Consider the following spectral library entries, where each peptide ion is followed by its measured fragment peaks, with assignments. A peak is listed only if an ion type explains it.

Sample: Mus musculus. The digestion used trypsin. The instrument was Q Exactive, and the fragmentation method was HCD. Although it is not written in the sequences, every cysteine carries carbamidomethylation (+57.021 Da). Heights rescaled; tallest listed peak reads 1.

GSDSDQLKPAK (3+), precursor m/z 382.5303
84.045  0.14 "Imm-Q-NH3"; 84.081  0.91 "Imm-K-NH3"; 86.097  0.37 "Imm-L/I"; 88.039  0.17 "Imm-D"; 101.071  0.13 "Imm-Q"; 117.066  0.33 "a2"; 127.049  0.10 "b2-H2O"; 129.102  1.00 "y1-H2O"
130.086  0.34 "y1-NH3"; 145.060  0.21 "b2"; 147.112  0.37 "y1"; 218.149  0.11 "y2"; 315.201  0.60 "y3"; 334.209  0.11 "y6-NH3²⁺"; 443.297  0.17 "y4"; 443.752  0.14 "y8²⁺"
Match confidence: 0.99